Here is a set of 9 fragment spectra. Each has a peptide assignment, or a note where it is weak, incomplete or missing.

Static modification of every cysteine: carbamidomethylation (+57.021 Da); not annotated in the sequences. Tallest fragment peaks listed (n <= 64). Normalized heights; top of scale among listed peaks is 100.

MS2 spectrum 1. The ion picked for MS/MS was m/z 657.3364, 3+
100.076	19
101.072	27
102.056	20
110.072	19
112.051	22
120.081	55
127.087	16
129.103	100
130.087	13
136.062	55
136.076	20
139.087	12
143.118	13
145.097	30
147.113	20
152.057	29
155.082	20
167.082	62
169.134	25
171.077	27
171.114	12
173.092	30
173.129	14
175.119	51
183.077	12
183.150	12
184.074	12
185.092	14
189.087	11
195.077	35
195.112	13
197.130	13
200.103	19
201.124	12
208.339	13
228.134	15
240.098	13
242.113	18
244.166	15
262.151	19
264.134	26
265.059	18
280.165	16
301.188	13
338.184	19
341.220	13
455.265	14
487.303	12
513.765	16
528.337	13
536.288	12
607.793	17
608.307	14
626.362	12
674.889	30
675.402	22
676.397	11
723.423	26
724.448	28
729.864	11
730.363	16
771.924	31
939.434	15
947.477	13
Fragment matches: 147.113 [y1 +K] | 724.448 [y6] | 626.362 [y12^2+] | 674.889 [y13^2+ +P] | 189.087 [b2 +ST] | 129.103 [y1-H2O] | 130.087 [y1-NH3] | 171.077 [b2-H2O] | 242.113 [b3-H2O] | 101.072 [Q immonium]
Peptide call: STAPS[Phospho]PPPSAGSKPVPQRK via the M+1 peak
Confidence: 80%

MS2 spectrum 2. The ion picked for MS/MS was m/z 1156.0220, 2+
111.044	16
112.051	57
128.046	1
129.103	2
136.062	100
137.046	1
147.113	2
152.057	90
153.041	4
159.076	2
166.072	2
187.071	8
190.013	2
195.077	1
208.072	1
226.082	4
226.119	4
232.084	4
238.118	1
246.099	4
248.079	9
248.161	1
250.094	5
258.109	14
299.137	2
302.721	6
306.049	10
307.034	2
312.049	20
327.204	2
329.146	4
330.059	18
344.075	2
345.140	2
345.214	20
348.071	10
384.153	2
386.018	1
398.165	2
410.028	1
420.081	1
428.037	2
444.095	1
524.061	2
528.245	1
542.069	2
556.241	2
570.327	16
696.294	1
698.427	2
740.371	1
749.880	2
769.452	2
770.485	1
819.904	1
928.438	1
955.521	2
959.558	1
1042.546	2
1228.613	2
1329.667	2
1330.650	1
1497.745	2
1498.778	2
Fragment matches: 147.113 [y1 +K] | 248.161 [y2 +T] | 345.214 [y3 +P] | 570.327 [y5 +PQ] | 698.427 [y6 +K] | 769.452 [y7 +A] | 955.521 [y9 +GE] | 1042.546 [y10 +S] | 1228.613 [y12 +GE] | 1329.667 [y13 +T] | 1497.745 [y15 +PA] | 187.071 [b2 +DA] | 258.109 [b3 +A] | 329.146 [b4 +A] | 129.103 [y1-H2O] | 327.204 [y3-H2O] | 740.371 [y15-H2O^2+] | 398.165 [b5-H2O] | 556.241 [b7-H2O] | 159.076 [a2]
Peptide call: DAAASGTAS[Phospho]PATGESGEAKPQPTK via the M+2 peak
Confidence: 60%
Not ruled out: DAAASGT[Phospho]ASPATGESGEAKPQPTK via the M+2 peak 20%; DAAAS[Phospho]GTASPATGESGEAKPQPTK via the M+2 peak 15%
The site of the modification is ambiguous.
Taxon: Neurospora crassa

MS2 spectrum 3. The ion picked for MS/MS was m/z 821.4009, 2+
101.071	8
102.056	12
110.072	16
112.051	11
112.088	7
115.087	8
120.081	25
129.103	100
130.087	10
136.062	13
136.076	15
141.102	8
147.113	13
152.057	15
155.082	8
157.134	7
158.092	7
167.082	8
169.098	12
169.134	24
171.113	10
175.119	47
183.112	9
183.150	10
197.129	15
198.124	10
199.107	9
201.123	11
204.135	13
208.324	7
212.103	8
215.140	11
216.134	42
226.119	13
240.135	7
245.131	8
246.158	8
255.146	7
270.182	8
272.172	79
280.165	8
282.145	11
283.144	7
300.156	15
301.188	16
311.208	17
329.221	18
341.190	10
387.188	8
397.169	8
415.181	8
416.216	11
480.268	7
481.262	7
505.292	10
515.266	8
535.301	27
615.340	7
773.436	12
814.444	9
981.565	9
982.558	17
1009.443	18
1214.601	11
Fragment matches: 175.119 [y1 +R] | 272.172 [y2 +P] | 216.134 [b2 +SK] | 329.221 [b3 +I] | 158.092 [y1-NH3] | 255.146 [y2-NH3] | 341.190 [y3-H3PO4] | 515.266 [y5-H3PO4] | 814.444 [y8-H3PO4] | 1214.601 [y12-H3PO4] | 198.124 [b2-H2O] | 199.107 [b2-NH3] | 311.208 [b3-H2O] | 282.145 [internal-IGE-H2O] | 300.156 [internal-IGE] | 415.181 [internal-IGED] | 102.056 [E immonium] | 112.088 [R-NH3 immonium]
Peptide call: SKIGEDVSVISSS[Phospho]PR via the M+1 peak
Confidence: 75%

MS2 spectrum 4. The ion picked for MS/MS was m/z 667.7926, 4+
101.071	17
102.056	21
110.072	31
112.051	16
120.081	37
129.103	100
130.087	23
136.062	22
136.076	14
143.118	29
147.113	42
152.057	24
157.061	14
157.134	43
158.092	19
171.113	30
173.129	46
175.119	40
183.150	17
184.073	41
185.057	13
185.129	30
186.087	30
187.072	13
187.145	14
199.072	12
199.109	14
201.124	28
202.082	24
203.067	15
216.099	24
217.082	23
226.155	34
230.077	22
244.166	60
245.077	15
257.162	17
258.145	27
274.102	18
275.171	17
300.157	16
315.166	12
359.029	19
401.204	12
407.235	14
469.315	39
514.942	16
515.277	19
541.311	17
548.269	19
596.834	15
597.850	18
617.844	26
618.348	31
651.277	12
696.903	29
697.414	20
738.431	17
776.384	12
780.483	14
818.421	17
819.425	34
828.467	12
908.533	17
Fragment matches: 147.113 [y1 +K] | 275.171 [y2 +Q] | 548.269 [y5 +ASD] | 776.384 [y7 +DI] | 230.077 [b2 +ND] | 129.103 [y1-H2O] | 130.087 [y1-NH3] | 257.162 [y2-H2O] | 258.145 [y2-NH3] | 202.082 [a2] | 101.071 [Q immonium] | 102.056 [E immonium] | 110.072 [H immonium]
Peptide call: NDESDALLGEHGDATS[Phospho]AKDIASDQK via the M+1 peak
Confidence: 25%
Not ruled out: NDES[Phospho]DALLGEHGDATSAKDIASDQK via the M+1 peak 15%; NDESDALLGEHGDAT[Phospho]SAKDIASDQK via the M+1 peak 15%
The site of the modification is ambiguous.

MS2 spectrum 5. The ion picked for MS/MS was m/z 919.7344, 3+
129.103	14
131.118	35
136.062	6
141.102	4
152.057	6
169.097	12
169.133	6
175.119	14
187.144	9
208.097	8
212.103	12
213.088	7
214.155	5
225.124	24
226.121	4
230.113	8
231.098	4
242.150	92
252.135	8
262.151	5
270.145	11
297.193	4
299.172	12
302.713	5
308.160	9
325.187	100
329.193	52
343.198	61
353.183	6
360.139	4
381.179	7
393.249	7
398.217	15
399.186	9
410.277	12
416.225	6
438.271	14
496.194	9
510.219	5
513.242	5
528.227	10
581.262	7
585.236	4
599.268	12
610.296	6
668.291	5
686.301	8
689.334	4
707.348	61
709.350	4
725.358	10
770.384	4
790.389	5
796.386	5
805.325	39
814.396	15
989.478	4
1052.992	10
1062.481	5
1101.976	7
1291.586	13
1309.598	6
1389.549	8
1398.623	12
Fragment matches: 175.119 [y1 +R] | 329.193 [y3 +PG] | 496.194 [y4 +S[Phospho]] | 805.325 [y7 +PPD] | 242.150 [b2 +LQ] | 343.198 [b3 +T] | 398.217 [y4-H3PO4] | 513.242 [y5-H3PO4] | 610.296 [y6-H3PO4] | 707.348 [y7-H3PO4] | 1389.549 [y13-H3PO4] | 1101.976 [y21-H3PO4^2+] | 225.124 [b2-NH3] | 325.187 [b3-H2O] | 438.271 [b4-H2O] | 214.155 [a2] | 141.102 [internal-PA-CO] | 169.097 [internal-PA] | 212.103 [internal-QT-H2O] | 213.088 [internal-PD] | 230.113 [internal-QT] | 231.098 [internal-TE] | 252.135 [internal-PAT-H2O] | 270.145 [internal-PAT] | 360.139 [internal-TEE] | 399.186 [internal-PATE] | 528.227 [internal-PATEE] | 599.268 [internal-PATEEA]
Peptide call: LQTIPATEEASKPSGMET[Phospho]PPDS[Phospho]PGR via the M+1 peak
Confidence: 80%
Not ruled out: LQTIPATEEAS[Phospho]KPSGMETPPDS[Phospho]PGR via the M+1 peak 5%
The site of the modification is ambiguous.
Taxon: Neurospora crassa

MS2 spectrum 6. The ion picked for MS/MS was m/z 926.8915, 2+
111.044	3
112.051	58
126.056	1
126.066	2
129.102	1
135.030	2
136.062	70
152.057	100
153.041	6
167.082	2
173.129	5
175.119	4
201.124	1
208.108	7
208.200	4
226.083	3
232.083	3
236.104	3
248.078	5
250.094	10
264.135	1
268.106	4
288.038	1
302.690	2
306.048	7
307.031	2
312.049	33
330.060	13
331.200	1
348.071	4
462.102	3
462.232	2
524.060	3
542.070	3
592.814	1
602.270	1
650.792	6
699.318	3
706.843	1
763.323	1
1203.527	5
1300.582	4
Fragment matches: 175.119 [y1 +R] | 462.232 [y4 +TAD] | 763.323 [y7 +GED] | 1203.527 [y12] | 602.270 [y12^2+] | 1300.582 [y13 +P] | 650.792 [y13^2+] | 699.318 [y14^2+ +P] | 201.124 [b2 +TV] | 173.129 [a2]
Peptide call: TVSS[Phospho]PPPGSAQGEDTADR via the M+1 peak
Confidence: 70%
Not ruled out: TVS[Phospho]SPPPGSAQGEDTADR via the M+1 peak 15%
The site of the modification is ambiguous.
Taxon: Neurospora crassa

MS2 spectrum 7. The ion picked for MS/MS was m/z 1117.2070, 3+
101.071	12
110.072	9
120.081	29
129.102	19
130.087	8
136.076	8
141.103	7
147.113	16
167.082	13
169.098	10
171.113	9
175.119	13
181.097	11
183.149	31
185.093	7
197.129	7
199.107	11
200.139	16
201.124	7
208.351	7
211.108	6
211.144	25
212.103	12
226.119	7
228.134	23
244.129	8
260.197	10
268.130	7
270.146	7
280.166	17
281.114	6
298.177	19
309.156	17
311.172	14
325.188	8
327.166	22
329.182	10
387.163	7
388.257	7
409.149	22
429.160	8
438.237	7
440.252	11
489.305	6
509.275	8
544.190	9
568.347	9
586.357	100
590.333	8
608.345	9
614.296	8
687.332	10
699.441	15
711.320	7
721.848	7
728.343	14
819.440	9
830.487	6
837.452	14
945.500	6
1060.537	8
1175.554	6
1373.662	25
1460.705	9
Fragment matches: 147.113 [y1 +K] | 260.197 [y2 +L] | 388.257 [y3 +Q] | 489.305 [y4 +T] | 586.357 [y5 +P] | 699.441 [y6 +L] | 830.487 [y7 +M] | 945.500 [y8 +D] | 1060.537 [y9 +D] | 1175.554 [y10 +D] | 1373.662 [y12 +PT] | 687.332 [y12^2+] | 1460.705 [y13 +S] | 228.134 [b2 +NI] | 409.149 [b3 +T[Phospho]] | 129.102 [y1-H2O] | 130.087 [y1-NH3] | 568.347 [y5-H2O] | 721.848 [y13-H2O^2+] | 211.108 [b2-NH3] | 311.172 [b3-H3PO4] | 608.345 [b6-H3PO4] | 837.452 [b9-H3PO4] | 200.139 [a2] | 141.103 [internal-AP-CO] | 167.082 [internal-PS-H2O] | 169.098 [internal-AP] | 171.113 [internal-LG] | 181.097 [internal-PT-H2O] | 183.149 [internal-PI-CO] | 185.093 [internal-PS] | 199.107 [internal-PT] | 201.124 [internal-SL] | 211.144 [internal-PI] | 212.103 [internal-NP] | 270.146 [internal-TAP] | 280.166 [internal-PSL-H2O] | 298.177 [internal-PSL] | 309.156 [internal-PTQ-H2O] | 325.188 [internal-NPL] | 327.166 [internal-PTQ] | 387.163 [internal-SGQN] | 429.160 [internal-PTDD] | 440.252 [internal-LPTQ] | 544.190 [internal-PTDDD] | 101.071 [Q immonium]
Peptide call: NIT[Phospho]PSLGTAPIM[Oxidation]SGQNPLSPTDDDMLPTQLK via the M+1 peak
Confidence: 40%
Not ruled out: NITPSLGTAPIM[Oxidation]SGQNPLS[Phospho]PTDDDMLPTQLK via the M+1 peak 15%; NITPS[Phospho]LGTAPIM[Oxidation]SGQNPLSPTDDDMLPTQLK via the M+1 peak 15%; NITPSLGT[Phospho]APIM[Oxidation]SGQNPLSPTDDDMLPTQLK via the M+1 peak 10%
The site of the modification is ambiguous.
Taxon: Neurospora crassa

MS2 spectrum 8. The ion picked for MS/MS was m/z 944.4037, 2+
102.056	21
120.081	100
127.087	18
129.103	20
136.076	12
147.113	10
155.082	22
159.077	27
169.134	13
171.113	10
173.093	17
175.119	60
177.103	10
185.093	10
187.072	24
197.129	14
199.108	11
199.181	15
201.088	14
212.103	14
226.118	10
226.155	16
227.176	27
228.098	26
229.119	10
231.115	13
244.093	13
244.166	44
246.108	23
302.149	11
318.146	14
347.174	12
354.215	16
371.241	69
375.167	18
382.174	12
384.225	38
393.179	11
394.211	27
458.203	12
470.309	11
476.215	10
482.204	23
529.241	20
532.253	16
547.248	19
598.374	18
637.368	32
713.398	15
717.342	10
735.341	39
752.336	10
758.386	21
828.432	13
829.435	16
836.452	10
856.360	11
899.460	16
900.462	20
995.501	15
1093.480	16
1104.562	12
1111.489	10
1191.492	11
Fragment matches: 147.113 [y1 +K] | 244.166 [y2 +P] | 482.204 [y4 +GT[Phospho]] | 735.341 [y7 +PGV] | 159.077 [b2 +TG] | 246.108 [b3 +S] | 393.179 [b4 +F] | 129.103 [y1-H2O] | 226.155 [y2-H2O] | 384.225 [y4-H3PO4] | 637.368 [y7-H3PO4] | 717.342 [y7-H2O] | 1111.489 [y11-H3PO4] | 856.360 [y16-NH3^2+] | 228.098 [b3-H2O] | 375.167 [b4-H2O] | 476.215 [b5-H2O] | 547.248 [b6-H2O] | 120.081 [F immonium] | 136.076 [Y immonium]
Peptide call: TGSFTALGYSS[Phospho]PGVGT[Phospho]PK via the M+1 peak
Confidence: 60%
Not ruled out: TGSFTALGYS[Phospho]SPGVGT[Phospho]PK via the M+1 peak 15%; TGSFTALGY[Phospho]SSPGVGT[Phospho]PK via the M+1 peak 10%; TGSFT[Phospho]ALGYSSPGVGT[Phospho]PK via the M+1 peak 5%
The site of the modification is ambiguous.
Taxon: Neurospora crassa

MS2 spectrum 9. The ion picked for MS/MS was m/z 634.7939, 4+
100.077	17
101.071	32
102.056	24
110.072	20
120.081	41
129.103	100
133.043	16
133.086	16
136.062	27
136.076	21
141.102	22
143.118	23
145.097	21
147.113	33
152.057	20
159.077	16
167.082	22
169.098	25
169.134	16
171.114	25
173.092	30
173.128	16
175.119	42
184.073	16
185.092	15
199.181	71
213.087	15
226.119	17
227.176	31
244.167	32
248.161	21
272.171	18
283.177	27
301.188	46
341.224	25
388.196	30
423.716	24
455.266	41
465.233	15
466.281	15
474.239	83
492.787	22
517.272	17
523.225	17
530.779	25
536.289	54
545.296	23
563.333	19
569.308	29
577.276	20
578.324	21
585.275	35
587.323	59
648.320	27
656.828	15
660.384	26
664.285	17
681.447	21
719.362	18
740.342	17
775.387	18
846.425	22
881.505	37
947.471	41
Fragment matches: 147.113 [y1 +K] | 248.161 [y2 +T] | 648.320 [y6] | 719.362 [y7 +A] | 129.103 [y1-H2O] | 102.056 [E immonium]
Peptide call: S[Phospho]DTENKPVEEVKPDAPAAAEETK via the M+1 peak
Confidence: 35%
Not ruled out: SDT[Phospho]ENKPVEEVKPDAPAAAEETK via the M+1 peak 20%
The site of the modification is ambiguous.

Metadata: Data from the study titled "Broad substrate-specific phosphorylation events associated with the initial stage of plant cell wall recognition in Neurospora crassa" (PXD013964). Origin (species): Neurospora crassa. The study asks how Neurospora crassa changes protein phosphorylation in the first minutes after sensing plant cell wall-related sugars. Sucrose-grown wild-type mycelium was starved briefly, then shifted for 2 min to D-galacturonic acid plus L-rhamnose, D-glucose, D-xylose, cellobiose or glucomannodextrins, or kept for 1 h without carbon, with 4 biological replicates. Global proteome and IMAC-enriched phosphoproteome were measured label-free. The digestion used trypsin. Mass spectrometer: Q Exactive.